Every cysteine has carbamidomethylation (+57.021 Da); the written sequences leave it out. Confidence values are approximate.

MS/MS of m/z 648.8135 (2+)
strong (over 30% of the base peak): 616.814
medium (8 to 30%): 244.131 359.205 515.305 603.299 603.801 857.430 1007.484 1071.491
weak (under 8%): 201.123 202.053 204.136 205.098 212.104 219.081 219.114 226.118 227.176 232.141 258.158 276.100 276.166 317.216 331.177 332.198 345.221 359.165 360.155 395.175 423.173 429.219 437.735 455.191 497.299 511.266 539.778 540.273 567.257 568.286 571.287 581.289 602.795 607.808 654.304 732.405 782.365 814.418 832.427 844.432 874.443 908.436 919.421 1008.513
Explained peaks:
mz,ion
359.205,y3 +PSR
515.305,y4 +R
874.443,y7 +PFD
437.735,y7^2+
511.266,y8^2+ +F
539.778,y9^2+ +G
219.081,b2 +AM[Oxidation]
276.100,b3 +G
423.173,b4 +F
497.299,y4-H2O
857.430,y7-NH3
429.219,y7-NH3^2+
212.104,b3-CH4SO
603.299,b6-CH4SO
395.175,a4
616.814,precursor-CH4SO^2+
360.155,internal-PFD
Top candidate: AM[Oxidation]GFPFDRPSR - 99%
Modified residues: oxidation on M2
Elemental formula: C57H85N17O16S
Mass error: +3.4 ppm
Share of listed intensity explained: 56%
Bond coverage: 5 of 10

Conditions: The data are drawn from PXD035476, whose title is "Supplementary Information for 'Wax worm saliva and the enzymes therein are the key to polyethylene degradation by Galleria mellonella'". Source organism: Galleria mellonella. The digesting enzyme was trypsin. Data were collected on Q Exactive HF.